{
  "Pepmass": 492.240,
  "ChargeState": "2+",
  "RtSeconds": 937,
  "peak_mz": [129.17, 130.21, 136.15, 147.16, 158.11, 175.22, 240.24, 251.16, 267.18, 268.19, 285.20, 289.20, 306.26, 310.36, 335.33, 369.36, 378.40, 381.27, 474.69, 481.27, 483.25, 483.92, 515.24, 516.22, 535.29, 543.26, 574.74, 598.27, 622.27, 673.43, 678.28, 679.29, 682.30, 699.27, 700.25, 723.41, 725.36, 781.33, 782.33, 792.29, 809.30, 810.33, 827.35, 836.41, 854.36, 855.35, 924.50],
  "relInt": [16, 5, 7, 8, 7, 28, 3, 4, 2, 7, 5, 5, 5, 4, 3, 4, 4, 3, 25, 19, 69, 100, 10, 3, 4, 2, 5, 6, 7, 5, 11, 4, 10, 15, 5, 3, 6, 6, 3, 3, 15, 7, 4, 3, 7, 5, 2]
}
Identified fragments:
175.22	y1
306.26	y2
598.27	y4
699.27	y5
285.20	b2
515.24	b4
678.28	b5
809.30	b6
158.11	y1-NH3
289.20	y2-NH3
682.30	y5-NH3
267.18	b2-H2O
268.19	b2-NH3
792.29	b6-NH3
781.33	a6
483.25	p-H2O²⁺
136.15	Y immonium
516.22	b4+i
679.29	b5+i
700.25	y5+i
810.33	b6+i
Best candidate: QRTEYMR, firm, 99%
Molecular formula: C40H66N14O13S
Share of listed intensity explained: 48%
Bond coverage: 5 of 6
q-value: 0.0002
From protein: SRC kinase signaling inhibitor 1 (Srcin1, Q9QWI6)
Location: 1194-1200
Species: Mus musculus
Observed mass: 982.465 Da

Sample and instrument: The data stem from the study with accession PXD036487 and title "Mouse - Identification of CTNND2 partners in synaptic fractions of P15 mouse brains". Taxon: Mus musculus. The protein sample was treated with trypsin for digestion. How were the spectra acquired? On Orbitrap Fusion, using HCD. Expect fragment mass errors of up to 0.5 m/z.